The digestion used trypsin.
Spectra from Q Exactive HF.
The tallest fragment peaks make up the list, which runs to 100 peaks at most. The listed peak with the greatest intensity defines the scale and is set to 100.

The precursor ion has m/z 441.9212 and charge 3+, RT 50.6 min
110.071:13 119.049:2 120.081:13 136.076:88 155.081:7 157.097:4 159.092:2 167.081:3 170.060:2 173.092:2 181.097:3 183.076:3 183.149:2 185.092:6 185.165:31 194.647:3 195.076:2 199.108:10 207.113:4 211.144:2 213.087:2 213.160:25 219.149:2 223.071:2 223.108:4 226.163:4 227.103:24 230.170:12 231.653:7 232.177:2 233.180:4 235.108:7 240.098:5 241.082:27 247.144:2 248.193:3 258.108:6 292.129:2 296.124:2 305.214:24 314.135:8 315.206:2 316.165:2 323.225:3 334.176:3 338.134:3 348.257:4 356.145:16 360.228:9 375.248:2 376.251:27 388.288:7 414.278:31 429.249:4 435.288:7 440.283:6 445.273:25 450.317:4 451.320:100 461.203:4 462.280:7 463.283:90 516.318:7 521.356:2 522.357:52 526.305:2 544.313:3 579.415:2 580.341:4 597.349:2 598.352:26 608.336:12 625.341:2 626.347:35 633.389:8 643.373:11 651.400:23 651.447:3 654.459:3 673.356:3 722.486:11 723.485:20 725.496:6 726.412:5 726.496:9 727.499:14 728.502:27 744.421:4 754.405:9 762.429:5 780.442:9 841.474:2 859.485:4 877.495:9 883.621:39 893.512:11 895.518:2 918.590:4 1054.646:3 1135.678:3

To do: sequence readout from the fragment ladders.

Precursor m/z = 441.9212, charge = 3+, neutral mass = 1322.742 Da.

y series, read from the C-terminus, beginning at water plus a proton (19.018):
y1 451.320: +432.302 = K(+304.21)
y2 522.357: +71.037 = A
y3 651.400: +129.043 = E
y4 780.442: +129.042 = E
y5 877.495: +97.053 = P
End of the y ladder to MH+: 446.25 = a gap of unknown composition

b ions read from the N-terminal end; the starting point is a proton (1.007):
b2 213.160: +212.153 = a gap that could be L/I + V
b3 360.228: +147.068 = F
b5 544.313: +184.085 = a gap that could be P + S
b6 673.356: +129.043 = E
From the final b ion to the full peptide (MH+, water subtracted): 632.38 = a gap of unknown composition

The complement of y 877.495 lies 87.03 from b 360.228: S

Together the steps give (212.153 Da)FSPEEAK(+304.21), with each open stretch written as its mass.

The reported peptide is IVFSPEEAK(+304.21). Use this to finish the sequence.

- IV: calculated 212.152, observed 212.153
The peptide's calculated mass is 1322.741 Da.

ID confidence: 0.99
What each peak is:
mz,ion
120.081,imm. F
185.165,a2
213.160,b2
226.163,y1^2
296.124,int SPE-18
305.214,intact tag
314.135,int SPE
316.165,int VFS-18
334.176,int VFS
338.134,int PEE-18
356.145,int PEE
360.228,b3
429.249,b4-18
451.320,y1
461.203,int FSPE
516.318,a5
522.357,y2
526.305,b5-18
544.313,b5
633.389,y3-18
651.400,y3
673.356,b6
762.429,y4-18
780.442,y4
859.485,y5-18
877.495,y5